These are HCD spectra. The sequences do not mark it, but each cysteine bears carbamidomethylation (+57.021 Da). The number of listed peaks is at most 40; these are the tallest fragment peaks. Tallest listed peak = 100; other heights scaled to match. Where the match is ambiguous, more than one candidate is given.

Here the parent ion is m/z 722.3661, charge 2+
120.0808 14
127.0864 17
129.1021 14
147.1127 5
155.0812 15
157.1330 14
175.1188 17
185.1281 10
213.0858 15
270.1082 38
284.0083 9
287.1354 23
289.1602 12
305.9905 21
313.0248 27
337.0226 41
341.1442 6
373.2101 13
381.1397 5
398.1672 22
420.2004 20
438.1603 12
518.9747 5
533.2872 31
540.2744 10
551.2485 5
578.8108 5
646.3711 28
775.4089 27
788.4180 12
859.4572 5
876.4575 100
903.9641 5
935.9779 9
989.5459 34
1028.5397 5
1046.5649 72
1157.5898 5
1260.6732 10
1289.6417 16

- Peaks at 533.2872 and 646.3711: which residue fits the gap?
  The step is 113.0839; leucine or isoleucine (L/I) has residue mass 113.0841 and matches it.

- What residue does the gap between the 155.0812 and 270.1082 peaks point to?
  Delta = 115.0270; match: aspartate (D) (residue mass 115.0269).

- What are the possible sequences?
  1. GPDQGITEILMNR (firm)

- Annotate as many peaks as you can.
  175.1188 y1 | 289.1602 y2 | 420.2004 y3 | 533.2872 y4 | 646.3711 y5 | 775.4089 y6 | 876.4575 y7 | 989.5459 y8 | 1046.5649 y9 | 1289.6417 y11 | 155.0812 b2 | 270.1082 b3 | 398.1672 b4 | 1028.5397 y9-H2O | 1157.5898 y10-NH3 | 578.8108 y10-H2O²⁺ | 381.1397 b4-NH3 | 438.1603 b5-NH3 | 551.2485 b6-NH3 | 127.0864 a2 | 213.0858 int PD | 341.1442 int PDQ

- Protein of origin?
  Enoyl-CoA hydratase domain-containing protein 2, mitochondrial (ECHDC2, Q86YB7), residues 37 to 49.

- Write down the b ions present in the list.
  b2, b3 and b4.